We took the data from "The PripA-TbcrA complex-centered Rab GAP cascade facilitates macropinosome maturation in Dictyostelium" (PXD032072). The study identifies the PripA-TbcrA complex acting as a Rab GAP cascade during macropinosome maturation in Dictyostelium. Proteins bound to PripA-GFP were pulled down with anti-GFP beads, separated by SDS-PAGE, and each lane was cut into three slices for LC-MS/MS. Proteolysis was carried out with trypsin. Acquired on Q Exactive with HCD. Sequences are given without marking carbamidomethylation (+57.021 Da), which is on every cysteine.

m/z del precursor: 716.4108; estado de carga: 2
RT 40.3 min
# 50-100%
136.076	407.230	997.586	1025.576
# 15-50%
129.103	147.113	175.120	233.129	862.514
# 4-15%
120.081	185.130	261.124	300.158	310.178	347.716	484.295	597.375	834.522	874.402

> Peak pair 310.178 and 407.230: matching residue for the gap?
That is a gap of 97.052, so it matches proline (P) (residue mass 97.053).

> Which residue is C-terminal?
Lysine [K].

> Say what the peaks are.
  147.113 y(1)
  310.178 y(2)
  407.230 y(3)
  484.295 b(4)
  597.375 b(5)
  347.716 b(6)^2
  862.514 b(8)
  1025.576 b(9)
  129.103 y(1)-18
  834.522 a(8)
  997.586 a(9)
  233.129 YP-28 internal
  261.124 YP internal
  136.076 imm. Y

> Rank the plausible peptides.
* VRVELPPAYPYK (near certain)

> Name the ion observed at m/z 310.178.
Peak at m/z 310.178, assigned y(2): the last 2 residues (YK), charge 1+.

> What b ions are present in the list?
b4, b5, b6, b8 and b9.

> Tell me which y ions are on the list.
y1, y2 and y3.